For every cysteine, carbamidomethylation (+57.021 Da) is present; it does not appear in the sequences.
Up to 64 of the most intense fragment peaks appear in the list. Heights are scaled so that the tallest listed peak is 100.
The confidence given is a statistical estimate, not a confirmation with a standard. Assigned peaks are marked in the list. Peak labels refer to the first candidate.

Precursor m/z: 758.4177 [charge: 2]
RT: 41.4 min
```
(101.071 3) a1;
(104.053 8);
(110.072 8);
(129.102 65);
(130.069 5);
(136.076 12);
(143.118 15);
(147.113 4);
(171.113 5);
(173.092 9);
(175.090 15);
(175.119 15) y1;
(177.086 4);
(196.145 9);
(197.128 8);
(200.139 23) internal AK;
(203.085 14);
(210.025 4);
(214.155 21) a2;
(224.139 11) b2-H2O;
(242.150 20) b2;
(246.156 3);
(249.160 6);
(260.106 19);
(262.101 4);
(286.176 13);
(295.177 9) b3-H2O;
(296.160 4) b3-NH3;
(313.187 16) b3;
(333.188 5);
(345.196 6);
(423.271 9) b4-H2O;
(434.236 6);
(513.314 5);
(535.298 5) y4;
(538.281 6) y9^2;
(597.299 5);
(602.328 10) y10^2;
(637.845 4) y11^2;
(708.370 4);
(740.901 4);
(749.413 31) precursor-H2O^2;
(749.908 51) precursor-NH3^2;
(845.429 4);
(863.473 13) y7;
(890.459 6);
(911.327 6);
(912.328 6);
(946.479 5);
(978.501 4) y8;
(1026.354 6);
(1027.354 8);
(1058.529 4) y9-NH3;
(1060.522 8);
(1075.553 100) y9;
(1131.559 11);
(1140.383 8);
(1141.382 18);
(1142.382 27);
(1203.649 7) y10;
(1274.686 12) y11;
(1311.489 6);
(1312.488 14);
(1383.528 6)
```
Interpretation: QLAKPDNTLFVNR (almost certain, 99%)
Elemental formula: C67H110N20O20
Calculated monoisotopic mass: 1514.8205 Da
Matched intensity: 48%
Backbone bonds with an ion: 7 of 12
Measured neutral mass: 1514.821 Da
Order not fixed by the main ion series: Q1-L2, N7-L9, F10-N12

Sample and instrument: The origin of the sample is Homo sapiens. Conditions of this sample: material: kidney tissue; method: LC-MS/MS, Q Exactive HF. enzyme=trypsin. Precursors were fragmented using HCD.